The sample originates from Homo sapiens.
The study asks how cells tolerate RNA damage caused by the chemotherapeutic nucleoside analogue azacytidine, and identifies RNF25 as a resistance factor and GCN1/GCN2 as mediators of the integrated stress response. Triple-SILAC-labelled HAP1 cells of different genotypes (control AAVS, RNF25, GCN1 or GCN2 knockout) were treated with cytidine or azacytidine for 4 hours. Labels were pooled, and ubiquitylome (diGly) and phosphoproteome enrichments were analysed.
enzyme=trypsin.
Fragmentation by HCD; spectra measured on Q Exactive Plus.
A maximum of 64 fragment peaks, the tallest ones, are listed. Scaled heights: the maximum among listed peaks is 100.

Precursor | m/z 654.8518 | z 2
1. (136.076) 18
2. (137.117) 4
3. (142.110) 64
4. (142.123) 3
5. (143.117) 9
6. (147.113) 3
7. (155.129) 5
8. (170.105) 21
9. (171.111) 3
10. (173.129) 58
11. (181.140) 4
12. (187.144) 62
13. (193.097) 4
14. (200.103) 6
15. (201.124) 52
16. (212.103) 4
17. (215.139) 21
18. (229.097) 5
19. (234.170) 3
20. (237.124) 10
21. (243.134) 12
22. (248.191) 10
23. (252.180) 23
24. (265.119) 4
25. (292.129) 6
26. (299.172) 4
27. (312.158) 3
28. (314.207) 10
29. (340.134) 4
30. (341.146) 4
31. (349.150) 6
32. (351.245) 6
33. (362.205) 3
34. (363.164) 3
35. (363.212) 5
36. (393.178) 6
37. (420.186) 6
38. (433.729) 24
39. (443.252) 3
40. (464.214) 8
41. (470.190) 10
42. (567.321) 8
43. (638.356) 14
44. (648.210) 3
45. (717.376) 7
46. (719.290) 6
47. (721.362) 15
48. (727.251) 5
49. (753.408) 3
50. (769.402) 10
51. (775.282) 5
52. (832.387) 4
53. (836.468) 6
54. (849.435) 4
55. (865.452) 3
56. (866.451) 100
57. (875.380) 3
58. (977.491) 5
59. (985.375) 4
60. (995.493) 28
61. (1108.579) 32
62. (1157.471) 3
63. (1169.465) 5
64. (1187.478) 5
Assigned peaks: y(1) 181.140; y(3) 351.245; y(5) 567.321; y(6) 638.356; y(7) 769.402; y(8) 866.451; y(8)++ 433.729; y(9) 995.493; y(10) 1108.579; b(2) 201.124; b(3) 314.207; b(4) 443.252; y(9)-H2O 977.491; a(2) 173.129; internal-IE-CO 215.139; internal-IE 243.134
Possible sequences:
- TVIEPMASEGLR(+6)	confident, 99%
Modifications: a heavy SILAC label on R12
Chemical formula: C49[13C]6H95N15O19S
Theoretical neutral mass: 1307.6851 Da
Error: +3.0 ppm
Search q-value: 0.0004
Organism: Homo sapiens
Neutral mass: 1307.689 Da
Residues the ladder does not order: T1-V2, S8-E9, G10-L11